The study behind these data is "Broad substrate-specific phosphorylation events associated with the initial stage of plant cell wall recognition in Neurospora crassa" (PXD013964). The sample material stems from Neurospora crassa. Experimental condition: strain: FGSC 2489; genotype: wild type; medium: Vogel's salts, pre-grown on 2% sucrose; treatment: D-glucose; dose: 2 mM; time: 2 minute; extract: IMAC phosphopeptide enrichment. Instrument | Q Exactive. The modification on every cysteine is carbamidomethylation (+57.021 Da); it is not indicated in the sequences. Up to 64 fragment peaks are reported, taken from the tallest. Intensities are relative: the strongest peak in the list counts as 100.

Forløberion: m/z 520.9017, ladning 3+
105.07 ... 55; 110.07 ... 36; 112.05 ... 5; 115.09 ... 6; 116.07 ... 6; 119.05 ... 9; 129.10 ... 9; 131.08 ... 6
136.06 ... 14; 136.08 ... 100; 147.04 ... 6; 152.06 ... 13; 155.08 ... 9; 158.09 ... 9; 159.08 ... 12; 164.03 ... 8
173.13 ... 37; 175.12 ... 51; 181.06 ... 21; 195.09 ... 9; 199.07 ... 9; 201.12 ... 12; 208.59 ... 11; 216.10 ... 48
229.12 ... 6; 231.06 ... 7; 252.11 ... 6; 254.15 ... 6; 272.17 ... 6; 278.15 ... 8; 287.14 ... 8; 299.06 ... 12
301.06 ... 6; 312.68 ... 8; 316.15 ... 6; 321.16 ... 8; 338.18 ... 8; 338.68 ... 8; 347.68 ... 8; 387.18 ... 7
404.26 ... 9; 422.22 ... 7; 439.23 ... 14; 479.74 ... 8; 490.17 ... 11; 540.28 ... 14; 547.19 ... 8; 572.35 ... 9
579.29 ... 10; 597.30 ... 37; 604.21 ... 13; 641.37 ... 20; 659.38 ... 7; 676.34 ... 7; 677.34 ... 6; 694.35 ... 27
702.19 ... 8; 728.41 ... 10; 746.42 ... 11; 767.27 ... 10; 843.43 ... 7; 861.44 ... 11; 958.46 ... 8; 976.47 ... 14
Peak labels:
158.09	y1-NH3
175.12	y1
199.07	b2-NH3
216.10	b2
287.14	b3
316.15	int(SLD)
404.26	y3
572.35	y5-H3PO4
659.38	y6-H3PO4
746.42	y7-H3PO4
861.44	y8-H3PO4
976.47	y9-H3PO4
ID: SQASLDDSSS[Phospho]VTKR
Confidence: medium, 80%
Not ruled out: SQASLDDSS[Phospho]SVTKR (very low, 15%)
Precursor neutral mass: 1559.683 Da